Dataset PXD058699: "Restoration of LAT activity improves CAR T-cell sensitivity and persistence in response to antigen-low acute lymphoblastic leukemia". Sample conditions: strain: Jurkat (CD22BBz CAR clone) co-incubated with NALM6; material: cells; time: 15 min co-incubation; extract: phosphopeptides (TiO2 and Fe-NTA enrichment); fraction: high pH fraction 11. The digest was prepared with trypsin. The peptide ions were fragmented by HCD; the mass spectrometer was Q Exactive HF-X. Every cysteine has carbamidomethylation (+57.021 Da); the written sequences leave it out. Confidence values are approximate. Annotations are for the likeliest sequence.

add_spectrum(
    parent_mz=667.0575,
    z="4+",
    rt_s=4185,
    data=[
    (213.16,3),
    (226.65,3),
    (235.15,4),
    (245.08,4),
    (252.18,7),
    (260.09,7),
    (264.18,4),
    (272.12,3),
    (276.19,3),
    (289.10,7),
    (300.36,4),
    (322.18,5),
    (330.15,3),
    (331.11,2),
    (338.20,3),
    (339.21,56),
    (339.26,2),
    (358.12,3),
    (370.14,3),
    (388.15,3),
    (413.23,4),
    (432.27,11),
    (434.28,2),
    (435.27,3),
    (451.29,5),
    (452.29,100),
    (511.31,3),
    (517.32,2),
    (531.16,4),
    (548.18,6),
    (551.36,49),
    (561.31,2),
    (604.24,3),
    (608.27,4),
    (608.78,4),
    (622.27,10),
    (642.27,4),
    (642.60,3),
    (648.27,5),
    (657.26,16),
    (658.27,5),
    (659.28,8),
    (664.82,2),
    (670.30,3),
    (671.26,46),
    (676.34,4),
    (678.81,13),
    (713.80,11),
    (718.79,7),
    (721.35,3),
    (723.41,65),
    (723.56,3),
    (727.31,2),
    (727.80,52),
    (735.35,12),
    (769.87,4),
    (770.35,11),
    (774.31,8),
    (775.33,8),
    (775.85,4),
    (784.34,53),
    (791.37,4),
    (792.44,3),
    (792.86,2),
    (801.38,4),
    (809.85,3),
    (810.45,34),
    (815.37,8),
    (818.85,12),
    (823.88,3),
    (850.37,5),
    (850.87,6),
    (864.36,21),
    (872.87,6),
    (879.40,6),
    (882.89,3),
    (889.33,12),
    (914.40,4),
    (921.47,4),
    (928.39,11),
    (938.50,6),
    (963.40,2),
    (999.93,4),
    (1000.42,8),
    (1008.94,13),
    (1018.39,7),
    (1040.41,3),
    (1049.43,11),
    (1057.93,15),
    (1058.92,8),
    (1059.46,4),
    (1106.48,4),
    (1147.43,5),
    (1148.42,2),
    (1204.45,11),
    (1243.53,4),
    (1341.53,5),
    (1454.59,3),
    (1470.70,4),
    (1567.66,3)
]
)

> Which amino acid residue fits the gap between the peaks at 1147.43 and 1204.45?
Subtraction gives 57.02, which matches the residue mass of glycine (G) (57.02).

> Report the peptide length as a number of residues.
It has 23 residues.

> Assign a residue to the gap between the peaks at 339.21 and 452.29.
With a residue mass of 113.08, leucine or isoleucine (L/I) matches the gap of 113.08.

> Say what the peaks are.
y2 (252.18), y3 (339.21), y4 (452.29), y4²⁺ (226.65), y5 (551.36), y5²⁺ (276.19), y7 (723.41), y8 (810.45), y9 (938.50), b2 (264.18), b5 (659.28), b5²⁺ (330.15), b6 (774.31), b7 (889.33), b8 (1018.39), b9 (1147.43), b10 (1204.45), b11 (1341.53), b11²⁺ (671.26), b12 (1454.59), b12²⁺ (727.80), b13 (1567.66), b13²⁺ (784.34), b14²⁺ (864.36), b15²⁺ (928.39), b16³⁺ (648.27), b17²⁺ (1000.42), b18²⁺ (1057.93), y2-NH3 (235.15), y3-NH3 (322.18), y4-H2O (434.28), y4-NH3 (435.27), y8-H2O (792.44), y9-NH3 (921.47), b4-H3PO4 (432.27), b5-H3PO4 (561.31), b6-H3PO4 (676.34), b7-H3PO4 (791.37), b10-H3PO4 (1106.48), b11-H3PO4 (1243.53), b11-H3PO4²⁺ (622.27), b12-H3PO4²⁺ (678.81), b12-H2O²⁺ (718.79), b13-H3PO4²⁺ (735.35), b13-H2O²⁺ (775.33), b14-H3PO4²⁺ (815.37), b15-H3PO4²⁺ (879.40), b16-NH3²⁺ (963.40), b18-H3PO4²⁺ (1008.94), b18-NH3²⁺ (1049.43), internal-VL (213.16), internal-ED (245.08), internal-SGD (260.09), internal-GDV (272.12), internal-CQ (289.10)

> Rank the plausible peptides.
TR[Label:13C(6)]S[Phospho]VEDDEEGHLICQSGDVLSAR[Label:13C(6)] (confidence 99%)

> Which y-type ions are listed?
y2, y3, y4, y5, y7, y8 and y9.

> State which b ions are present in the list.
b2, b5, b6, b7, b8, b9, b10, b11, b12, b13, b14, b15, b16, b17 and b18.

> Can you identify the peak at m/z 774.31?
m/z 774.31 is labelled b6, which refers to the first 6 residues (TRSVED), charge 1+.

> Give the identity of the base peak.
For m/z 452.29, the assignment is y4: the last 4 residues (LSAR), charge 1+.